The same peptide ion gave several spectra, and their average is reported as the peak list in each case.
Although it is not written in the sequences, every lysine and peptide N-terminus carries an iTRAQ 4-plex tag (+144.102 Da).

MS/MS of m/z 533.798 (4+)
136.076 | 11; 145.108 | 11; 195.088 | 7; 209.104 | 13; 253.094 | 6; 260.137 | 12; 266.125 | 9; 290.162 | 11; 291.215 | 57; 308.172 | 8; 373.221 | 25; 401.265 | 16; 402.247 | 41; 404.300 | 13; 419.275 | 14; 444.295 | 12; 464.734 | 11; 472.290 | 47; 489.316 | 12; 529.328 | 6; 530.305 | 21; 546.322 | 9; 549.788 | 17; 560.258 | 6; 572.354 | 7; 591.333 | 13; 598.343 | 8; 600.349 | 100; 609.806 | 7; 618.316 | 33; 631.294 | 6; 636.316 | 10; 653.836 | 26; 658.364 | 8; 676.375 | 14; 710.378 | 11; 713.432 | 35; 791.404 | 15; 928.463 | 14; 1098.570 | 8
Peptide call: DLVQIIAHGLHDEQQK
Confidence: very high
Modified residues: only the fixed ones | Chemical formula: C88[13C]6H154N26[15N]2O28 | Calculated mass: 2131.1629 Da | Backbone bonds with an ion: 14 of 15 | Residues the ladder does not order: E13-Q14
Assignments:
mz,ion
291.215,y1 +K
419.275,y2 +Q
676.375,y4 +EQ
791.404,y5 +D
928.463,y6 +H
464.734,y6²⁺
1098.570,y8 +GL
549.788,y8²⁺
618.316,y9²⁺ +H
653.836,y10²⁺ +A
710.378,y11²⁺ +I
260.137,b1 +D
373.221,b2 +L
472.290,b3 +V
600.349,b4 +Q
713.432,b5 +I
546.322,b9²⁺
401.265,y2-H2O
402.247,y2-NH3
529.328,y3-H2O
530.305,y3-NH3
658.364,y4-H2O
609.806,y9-NH3²⁺
444.295,a3
572.354,a4
195.088,int. HG
209.104,int. AH
253.094,int. HD
266.125,int. AHG
308.172,int. HGL
145.108,intact tag

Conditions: Sample origin: Plasmodium falciparum. The fragmentation method was HCD.